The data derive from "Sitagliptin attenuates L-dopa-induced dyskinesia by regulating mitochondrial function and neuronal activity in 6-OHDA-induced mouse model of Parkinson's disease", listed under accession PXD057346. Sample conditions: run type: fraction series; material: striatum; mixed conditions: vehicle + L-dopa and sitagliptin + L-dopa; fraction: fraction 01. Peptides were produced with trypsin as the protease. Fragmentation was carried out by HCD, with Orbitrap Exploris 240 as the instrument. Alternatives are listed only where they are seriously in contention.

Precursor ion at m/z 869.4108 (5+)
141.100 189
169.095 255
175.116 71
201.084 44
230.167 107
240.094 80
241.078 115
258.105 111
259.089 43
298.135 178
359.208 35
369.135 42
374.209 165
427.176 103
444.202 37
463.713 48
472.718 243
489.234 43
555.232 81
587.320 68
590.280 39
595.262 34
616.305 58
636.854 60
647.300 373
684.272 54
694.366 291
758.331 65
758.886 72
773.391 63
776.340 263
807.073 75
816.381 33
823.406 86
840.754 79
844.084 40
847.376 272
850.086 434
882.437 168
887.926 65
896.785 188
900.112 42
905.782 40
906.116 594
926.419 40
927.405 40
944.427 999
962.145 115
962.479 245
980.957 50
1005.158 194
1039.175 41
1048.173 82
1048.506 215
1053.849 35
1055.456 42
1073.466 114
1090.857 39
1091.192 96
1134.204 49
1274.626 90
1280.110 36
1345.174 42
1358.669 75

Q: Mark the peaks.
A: internal PA-28 141.100 | internal PA 169.095 | y(1) 175.116 | internal EA 201.084 | whole tag 230.167 | internal QE-18 240.094 | internal EE-18 241.078 | internal QE 258.105 | internal EE 259.089 | internal EPA 298.135 | b(1) 359.208 | y(3) 374.209 | internal PAEE 427.176 | y(9)-18^2 463.713 | y(9)^2 472.718 | y(4) 489.234 | internal PAEEQ 555.232 | b(6)^2 587.320 | y(5) 590.280 | internal PAPAEE 595.262 | b(3) 616.305 | b(7)^2 636.854 | y(6) 647.300 | internal PAEEQE 684.272 | b(8)^2 694.366 | y(7)-18 758.331 | b(9)^2 758.886 | b(14)^3 773.391 | y(7) 776.340 | b(15)^3 807.073 | b(5) 816.381 | b(10)^2 823.406 | y(8) 847.376 | b(16)^3 850.086 | b(17)^3 882.437 | b(11)^2 887.926 | b(18)^3 906.116 | y(9)-18 926.419 | y(9)-17 927.405 | y(9) 944.427 | b(20)^3 962.145 | b(20)^3 13C 962.479 | b(13)^2 980.957 | b(21)^3 1005.158 | b(22)^3 1048.173 | b(22)^3 13C 1048.506 | y(10)-18 1055.456 | y(10) 1073.466 | b(23)^3 1090.857 | b(23)^3 13C 1091.192 | b(16)^2 1274.626 | b(18)^2 1358.669

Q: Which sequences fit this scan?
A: [+229.1629]-EQEAEK[+229.1629]VDEEEGEK[+229.1629]TEPAPAEEQEPAEGTDQAR
Match confidence: 0.99

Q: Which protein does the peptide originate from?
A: A-kinase anchor protein 12 (Akap12, Q9WTQ5), residues 316 to 348.

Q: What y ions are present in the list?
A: y1, y3, y4, y5, y6, y7, y8, y9 and y10.

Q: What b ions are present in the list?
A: b1, b3, b5, b6, b7, b8, b9, b10, b11, b13, b14, b15, b16, b17, b18, b20, b21, b22 and b23.

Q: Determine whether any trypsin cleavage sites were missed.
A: The missed-cleavage count is 2, with no cut after K6 and K14.